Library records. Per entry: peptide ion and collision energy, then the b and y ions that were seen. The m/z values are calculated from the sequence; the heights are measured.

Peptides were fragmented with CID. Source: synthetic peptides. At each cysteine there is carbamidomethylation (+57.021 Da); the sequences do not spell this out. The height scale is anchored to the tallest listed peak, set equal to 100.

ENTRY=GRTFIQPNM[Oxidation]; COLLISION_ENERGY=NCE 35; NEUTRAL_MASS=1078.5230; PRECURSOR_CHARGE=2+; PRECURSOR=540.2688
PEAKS
166.053 5.0 y1
280.096 3.0 y2
377.149 79.0 y3
400.724 1.0 b7^2
457.746 4.0 b8^2
462.246 3.0 b4
505.208 26.0 y4
511.758 1.0 y8^2
575.330 37.0 b5
618.292 2.0 y5
703.389 100.0 b6
800.441 1.0 b7
866.408 2.0 y7
914.484 8.0 b8
END

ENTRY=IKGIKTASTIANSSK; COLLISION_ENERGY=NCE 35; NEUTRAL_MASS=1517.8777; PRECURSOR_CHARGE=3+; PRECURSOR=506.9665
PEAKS
242.186 5.0 b2
310.174 1.0 y6^2
321.177 2.0 y3
400.255 2.0 b8^2
412.292 2.0 b4
435.220 4.0 y4
450.779 3.0 b9^2
490.256 2.0 y10^2
540.387 2.0 b5
542.840 1.0 b11^2
554.304 3.0 y11^2
619.341 7.0 y6
639.357 100.0 y13^2
641.434 2.0 b6
686.893 2.0 b14^2
703.404 9.0 y14^2
712.472 1.0 b7
720.389 3.0 y7
799.504 2.0 b8
807.421 3.0 y8
878.458 1.0 y9
900.551 2.0 b9
979.505 2.0 y10
END

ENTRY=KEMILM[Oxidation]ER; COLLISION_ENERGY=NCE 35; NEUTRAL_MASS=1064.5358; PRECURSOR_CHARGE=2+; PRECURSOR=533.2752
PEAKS
175.119 5.9 y1
258.145 8.2 b2
304.162 4.7 y2
339.186 1.2 y5^2
389.185 5.9 b3
446.219 1.2 b7^2
451.197 15.3 y3
469.228 7.1 y7^2
564.281 40.0 y4
615.353 7.1 b5
677.365 30.6 y5
762.389 2.4 b6
808.406 87.1 y6
891.431 8.2 b7
937.448 100.0 y7
END

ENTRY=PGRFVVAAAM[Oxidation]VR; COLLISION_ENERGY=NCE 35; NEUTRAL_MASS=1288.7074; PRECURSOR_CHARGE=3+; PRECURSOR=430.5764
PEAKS
156.095 6.9 b3^2
175.119 5.6 y1
211.115 1.4 y3^2
229.629 4.2 b4^2
246.634 16.7 y4^2
274.187 12.5 y2
279.163 40.3 b5^2
282.152 19.4 y5^2
311.183 6.9 b3
317.671 36.1 y6^2
328.698 93.1 b6^2
364.216 100.0 b7^2
367.205 9.7 y7^2
399.735 52.8 b8^2
416.739 8.3 y8^2
421.223 50.0 y3
435.253 1.4 b9^2
458.251 4.2 b4
492.260 95.8 y4
508.771 6.9 b10^2
557.319 43.1 b5
558.305 15.3 b11^2
563.297 95.8 y5
568.324 4.2 y10^2
596.835 13.9 y11^2
634.334 90.3 y6
656.388 43.1 b6
727.425 22.2 b7
733.403 8.3 y7
798.462 4.2 b8
END

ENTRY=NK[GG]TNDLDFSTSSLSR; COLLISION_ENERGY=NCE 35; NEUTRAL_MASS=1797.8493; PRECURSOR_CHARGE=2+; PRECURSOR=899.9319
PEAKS
262.151 8.0 y2
357.188 38.0 b2
369.193 27.0 y7^2
375.235 14.0 y3
442.727 6.0 y8^2
458.236 12.0 b3
462.267 18.0 y4
500.241 9.0 y9^2
531.746 10.0 b8^2
549.299 28.0 y5
572.279 8.0 b4
575.262 7.0 b9^2
614.296 1.0 y11^2
625.786 6.0 b10^2
650.347 36.0 y6
669.302 14.0 b11^2
671.318 10.0 y12^2
687.306 43.0 b5
712.818 20.0 b12^2
721.842 24.0 y13^2
737.379 64.0 y7
769.360 30.0 b13^2
800.390 42.0 b6
812.876 23.0 b14^2
842.910 92.0 y14^2
884.447 100.0 y8
915.417 16.0 b7
999.474 70.0 y9
1062.485 23.0 b8
1112.558 34.0 y10
1149.517 12.0 b9
1227.585 20.0 y11
1250.565 8.0 b10
1337.597 6.0 b11
1341.628 36.0 y12
1424.629 11.0 b12
1442.676 70.0 y13
1537.713 14.0 b13
1624.745 7.0 b14
END

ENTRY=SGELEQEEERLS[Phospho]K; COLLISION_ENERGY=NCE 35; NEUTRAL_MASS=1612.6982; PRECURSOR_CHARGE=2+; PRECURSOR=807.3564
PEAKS
274.103 16.0 b3
314.111 26.0 y2
387.187 31.0 b4
421.194 3.0 y6^2
485.716 40.0 y7^2
516.230 25.0 b5
549.745 2.0 y8^2
583.296 26.0 y4
594.262 36.0 b10^2
614.266 52.0 y9^2
644.289 12.0 b6
650.804 8.0 b11^2
670.808 23.0 y10^2
712.339 21.0 y5
734.304 10.0 b12^2
735.330 29.0 y11^2
763.840 19.0 y12^2
773.331 24.0 b7
841.382 20.0 y6
902.374 22.0 b8
970.424 18.0 y7
1031.416 32.0 b9
1098.483 17.0 y8
1187.517 30.0 b10
1227.525 4.0 y9
1300.602 100.0 b11
1340.609 5.0 y10
1467.600 2.0 b12
END

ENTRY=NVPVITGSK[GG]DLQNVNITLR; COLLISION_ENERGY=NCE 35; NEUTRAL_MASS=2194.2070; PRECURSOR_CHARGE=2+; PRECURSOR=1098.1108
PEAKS
389.251 7.0 y3
502.335 3.0 y4
523.324 2.0 b5
616.378 14.0 y5
624.372 2.0 b6
715.446 5.0 y6
768.425 1.0 b8
786.429 1.0 y13^2
829.489 13.0 y7
836.952 7.0 y14^2
893.495 8.0 y15^2
957.548 10.0 y8
991.555 100.0 y17^2
1010.563 3.0 b9
1041.089 13.0 y18^2
1070.632 9.0 y9
1125.590 2.0 b10
1185.659 10.0 y10
1238.674 2.0 b11
1366.733 6.0 b12
1427.797 4.0 y11
1480.775 3.0 b13
1514.828 4.0 y12
1571.850 11.0 y13
1579.844 5.0 b14
1672.898 11.0 y14
1693.887 1.0 b15
1785.982 4.0 y15
1806.971 5.0 b16
1982.103 2.0 y17
END

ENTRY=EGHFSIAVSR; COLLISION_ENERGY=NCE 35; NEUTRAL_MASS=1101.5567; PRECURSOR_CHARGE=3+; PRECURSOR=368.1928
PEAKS
175.119 2.0 y1
181.113 13.0 y3^2
216.632 30.0 y4^2
262.151 40.0 y2
273.174 3.0 y5^2
279.619 1.0 b5^2
336.161 11.0 b6^2
361.219 100.0 y3
421.214 5.0 b8^2
432.257 80.0 y4
545.341 1.0 y5
558.231 2.0 b5
671.315 7.0 b6
742.352 3.0 b7
END

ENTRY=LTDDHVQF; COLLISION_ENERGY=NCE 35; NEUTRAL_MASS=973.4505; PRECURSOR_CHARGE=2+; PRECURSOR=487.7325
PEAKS
166.086 33.3 y1
215.139 33.3 b2
291.630 7.4 b5^2
294.145 14.8 y2
323.153 3.7 y5^2
330.166 3.7 b3
341.164 7.4 b6^2
393.213 7.4 y3
405.193 44.4 b7^2
431.190 29.6 y7^2
445.193 7.4 b4
530.272 3.7 y4
582.252 7.4 b5
645.299 7.4 y5
681.320 33.3 b6
760.326 88.9 y6
809.379 100.0 b7
861.374 29.6 y7
END

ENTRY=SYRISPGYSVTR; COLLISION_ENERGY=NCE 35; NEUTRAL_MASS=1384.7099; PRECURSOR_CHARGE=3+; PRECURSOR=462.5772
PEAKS
175.119 31.1 y1
188.121 4.4 y3^2
231.637 17.8 y4^2
251.103 8.9 b2
260.648 6.7 b4^2
276.167 51.1 y2
304.164 22.2 b5^2
313.169 31.1 y5^2
341.680 8.9 y6^2
352.690 24.4 b6^2
375.235 75.5 y3
381.201 100.0 b7^2
390.206 95.6 y7^2
407.204 20.0 b3
433.722 15.6 y8^2
490.264 4.4 y9^2
506.248 77.8 b9^2
520.288 15.6 b4
555.783 33.3 b10^2
568.315 15.6 y10^2
606.306 17.8 b11^2
607.320 95.6 b5
625.330 42.2 y5
649.846 6.7 y11^2
682.352 20.0 y6
704.373 2.2 b6
761.394 40.0 b7
779.405 17.8 y7
924.457 11.1 b8
END

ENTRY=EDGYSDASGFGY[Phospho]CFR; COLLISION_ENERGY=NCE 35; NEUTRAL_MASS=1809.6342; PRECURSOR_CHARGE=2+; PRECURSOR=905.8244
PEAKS
302.098 2.0 b3
322.187 5.0 y2
465.162 6.0 b4
482.218 24.0 y3
493.683 8.0 y7^2
552.194 5.0 b5
572.718 1.0 y9^2
630.231 4.0 y10^2
667.221 10.0 b6
673.747 14.0 y11^2
725.248 20.0 y4
738.258 18.0 b7
755.279 13.0 y12^2
782.269 97.0 y5
783.790 37.0 y13^2
825.290 20.0 b8
841.303 47.0 y14^2
882.311 25.0 b9
929.338 28.0 y6
986.359 87.0 y7
1029.380 15.0 b10
1073.391 100.0 y8
1086.401 5.0 b11
1144.428 39.0 y9
1259.455 27.0 y10
1329.431 6.0 b12
1346.487 44.0 y11
1489.461 1.0 b13
1509.550 2.0 y12
1636.530 7.0 b14
END